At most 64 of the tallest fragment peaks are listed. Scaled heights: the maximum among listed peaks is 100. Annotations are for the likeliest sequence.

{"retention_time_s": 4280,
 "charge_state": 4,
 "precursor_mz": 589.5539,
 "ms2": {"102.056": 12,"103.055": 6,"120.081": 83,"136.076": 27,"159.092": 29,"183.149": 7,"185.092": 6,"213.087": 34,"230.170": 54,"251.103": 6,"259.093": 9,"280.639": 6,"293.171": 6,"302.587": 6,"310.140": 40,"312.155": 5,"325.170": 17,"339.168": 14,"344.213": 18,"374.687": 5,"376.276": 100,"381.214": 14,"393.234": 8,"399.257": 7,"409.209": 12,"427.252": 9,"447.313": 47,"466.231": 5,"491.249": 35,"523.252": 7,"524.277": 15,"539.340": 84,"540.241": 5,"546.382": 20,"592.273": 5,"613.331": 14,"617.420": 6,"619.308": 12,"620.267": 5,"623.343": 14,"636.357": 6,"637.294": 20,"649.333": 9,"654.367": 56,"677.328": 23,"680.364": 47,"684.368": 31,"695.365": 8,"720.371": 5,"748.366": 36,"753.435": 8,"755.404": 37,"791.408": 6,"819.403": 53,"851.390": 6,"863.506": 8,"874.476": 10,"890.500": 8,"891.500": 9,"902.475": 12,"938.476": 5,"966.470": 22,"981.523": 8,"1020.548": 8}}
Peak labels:
| m/z | ion |
|---|---|
| 120.08 | Imm-F |
| 136.08 | Imm-Y |
| 159.09 | Imm-W |
| 185.09 | PD-CO internal |
| 213.09 | PD internal |
| 230.17 | intact tag |
| 310.14 | PPD internal |
| 312.16 | PDV internal |
| 344.21 | b1 |
| 376.28 | y1 |
| 409.21 | PPDV internal |
| 427.25 | b2-CH4SO |
| 466.23 | PPDVG internal |
| 491.25 | b2 |
| 523.25 | PPDVGG internal |
| 539.34 | y2 |
| 540.24 | PDVGGN internal |
| 613.33 | b3-CH4SO |
| 636.36 | y3-H2O |
| 649.33 | a3 |
| 654.37 | y3 |
| 677.33 | b3 |
| 684.37 | b4-CH4SO |
| 695.37 | y11(2+) |
| 720.37 | a4 |
| 748.37 | b4 |
| 753.44 | y4 |
| 755.40 | b5-CH4SO |
| 791.41 | a5 |
| 819.40 | b5 |
| 902.48 | b6-CH4SO |
| 938.48 | a6 |
| 966.47 | b6 |
| 981.52 | y7 |
Plausible peptides:
* [TMT6plex]-NM[Oxidation]WAAFPPDVGGNVDYK[TMT6plex] (99%)
Elemental formula: C102[13C]8H161N23[15N]2O30S | Bonds covered: 11 of 16 | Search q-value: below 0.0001 | Stretches of unproven order: P7-V10, G11-N13

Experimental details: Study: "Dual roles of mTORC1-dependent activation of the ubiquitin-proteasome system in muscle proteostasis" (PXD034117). The sample was taken from Mus musculus. enzyme=trypsin. Spectra from Q Exactive HF.